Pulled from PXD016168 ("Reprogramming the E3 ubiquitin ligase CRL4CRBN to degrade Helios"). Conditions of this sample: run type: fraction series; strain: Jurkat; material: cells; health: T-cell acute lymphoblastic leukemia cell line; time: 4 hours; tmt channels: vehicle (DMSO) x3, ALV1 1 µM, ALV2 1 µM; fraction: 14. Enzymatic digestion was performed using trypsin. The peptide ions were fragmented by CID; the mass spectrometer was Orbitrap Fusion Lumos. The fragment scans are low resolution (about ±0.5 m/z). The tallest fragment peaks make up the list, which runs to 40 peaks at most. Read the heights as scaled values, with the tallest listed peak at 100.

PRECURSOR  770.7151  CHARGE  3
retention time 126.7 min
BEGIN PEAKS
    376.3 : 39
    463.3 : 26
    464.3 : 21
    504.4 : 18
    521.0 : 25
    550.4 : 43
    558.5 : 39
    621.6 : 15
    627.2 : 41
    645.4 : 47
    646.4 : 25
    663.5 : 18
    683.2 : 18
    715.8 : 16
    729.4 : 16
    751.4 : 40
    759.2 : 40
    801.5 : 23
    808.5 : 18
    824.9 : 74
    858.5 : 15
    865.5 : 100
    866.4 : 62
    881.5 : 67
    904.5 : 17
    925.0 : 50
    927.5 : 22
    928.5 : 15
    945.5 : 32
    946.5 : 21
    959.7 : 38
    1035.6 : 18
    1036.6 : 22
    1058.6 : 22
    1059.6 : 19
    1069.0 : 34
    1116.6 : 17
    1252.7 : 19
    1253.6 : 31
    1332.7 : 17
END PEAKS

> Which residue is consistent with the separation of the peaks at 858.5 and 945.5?
Gap: 87.0 | Match: serine (S) | Residue mass: 87.0

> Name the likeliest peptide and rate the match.
[TMT6plex]-AAWGGEGSLGC[Carbamidomethyl]GIGYGYLHR (99%)

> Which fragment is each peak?
645.4	y(5)
808.5	y(6)
865.5	y(7)
1035.6	y(9)
1252.7	y(11)
627.2	y(11)²⁺
683.2	y(12)²⁺
801.5	b(6)
858.5	b(7)
945.5	b(8)
1058.6	b(9)
1332.7	b(12)
927.5	b(8)-H2O
558.5	b(10)²⁺ or b(3)
646.4	y(5)+i
866.4	y(7)+i
928.5	b(8)-H2O+i
946.5	b(8)+i

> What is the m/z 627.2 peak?
Ion: y(11)²⁺. m/z: 627.2. Corresponds to the last 11 residues (GCGIGYGYLHR), charge 2+.